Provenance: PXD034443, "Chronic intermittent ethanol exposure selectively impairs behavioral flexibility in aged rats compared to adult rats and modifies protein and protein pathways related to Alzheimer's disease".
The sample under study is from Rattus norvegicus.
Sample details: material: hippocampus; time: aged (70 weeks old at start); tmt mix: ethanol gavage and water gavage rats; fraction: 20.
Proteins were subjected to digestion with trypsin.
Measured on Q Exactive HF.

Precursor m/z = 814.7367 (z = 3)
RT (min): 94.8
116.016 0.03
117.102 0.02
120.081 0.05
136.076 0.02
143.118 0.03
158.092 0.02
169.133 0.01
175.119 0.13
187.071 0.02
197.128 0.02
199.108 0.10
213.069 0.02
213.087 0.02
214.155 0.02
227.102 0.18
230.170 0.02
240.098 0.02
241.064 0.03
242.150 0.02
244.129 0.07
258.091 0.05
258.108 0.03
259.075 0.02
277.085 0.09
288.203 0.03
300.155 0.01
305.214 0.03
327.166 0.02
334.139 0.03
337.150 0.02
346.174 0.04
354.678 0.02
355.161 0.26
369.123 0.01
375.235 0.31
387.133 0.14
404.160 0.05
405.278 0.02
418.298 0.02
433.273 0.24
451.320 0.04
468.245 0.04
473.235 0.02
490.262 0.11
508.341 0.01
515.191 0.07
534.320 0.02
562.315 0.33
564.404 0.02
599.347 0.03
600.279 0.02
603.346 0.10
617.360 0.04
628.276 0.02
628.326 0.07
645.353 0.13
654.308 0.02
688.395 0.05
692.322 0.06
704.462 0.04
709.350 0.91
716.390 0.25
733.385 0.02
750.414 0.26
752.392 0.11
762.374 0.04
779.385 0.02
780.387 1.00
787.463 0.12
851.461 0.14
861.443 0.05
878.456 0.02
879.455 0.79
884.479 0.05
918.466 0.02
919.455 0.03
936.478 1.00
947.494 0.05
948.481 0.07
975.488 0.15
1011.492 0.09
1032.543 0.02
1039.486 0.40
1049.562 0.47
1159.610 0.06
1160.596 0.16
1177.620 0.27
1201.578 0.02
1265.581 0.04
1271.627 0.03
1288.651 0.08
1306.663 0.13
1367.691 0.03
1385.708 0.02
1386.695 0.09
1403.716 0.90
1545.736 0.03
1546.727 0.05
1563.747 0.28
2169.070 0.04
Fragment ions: 175.119 is y1 | 288.203 is y2 | 375.235 is y3 | 490.262 is y4 | 603.346 is y5 | 750.414 is y6 | 936.478 is y8 | 1049.562 is y9 | 1177.620 is y10 | 1306.663 is y11 | 1403.716 is y12 | 433.273 is b1 | 562.315 is b2 | 709.350 is b3 | 780.387 is b4 | 879.455 is b5 | 1039.486 is b6 | 1265.581 is b8 | 1563.747 is b11 | 158.092 is y1-NH3 | 473.235 is y4-NH3 | 733.385 is y6-NH3 | 918.466 is y8-H2O | 919.455 is y8-NH3 | 1032.543 is y9-NH3 | 1159.610 is y10-H2O | 1160.596 is y10-NH3 | 1288.651 is y11-H2O | 1385.708 is y12-H2O | 1386.695 is y12-NH3 | 645.353 is b3-CH4SO | 692.322 is b3-NH3 | 716.390 is b4-CH4SO | 762.374 is b4-H2O | 861.443 is b5-H2O | 975.488 is b6-CH4SO | 1201.578 is b8-CH4SO | 1545.736 is b11-H2O | 1546.727 is b11-NH3 | 405.278 is a1 | 534.320 is a2 | 752.392 is a4 | 851.461 is a5 | 1011.492 is a6 | 187.071 is internal GE | 199.108 is internal PE-CO | 214.155 is internal QL-CO | 227.102 is internal PE | 240.098 is internal EQ-H2O | 242.150 is internal QL | 258.091 is internal C(cam)P | 258.108 is internal EQ | 259.075 is internal EM(ox)-H2O | 277.085 is internal EM(ox) | 300.155 is internal LGE | 334.139 is internal GEF | 337.150 is internal PEQ-H2O | 355.161 is internal PEQ | 369.123 is internal C(cam)PE-H2O | 387.133 is internal C(cam)PE | 468.245 is internal PEQL | 515.191 is internal C(cam)PEQ | 654.308 is internal PEQLGE | 120.081 is immonium F | 305.214 is tag ion
Peptide candidates:
1. (tmtpro)-QEM(ox)AVC(cam)PEQLGEFLDSLR (99%)
Modifications: a TMTpro tag on the N-terminus, oxidation on M3 and carbamidomethylation on C6
Chemical formula: C98[13C]7H169N25[15N]2O35S2
Precursor mass error: -0.4 ppm
Protein: N-terminal EF-hand calcium-binding protein 2 (Necab2, F1LQY6)
Residues: 293-310
Observed mass: 2441.188 Da
Residues the ladder does not order: none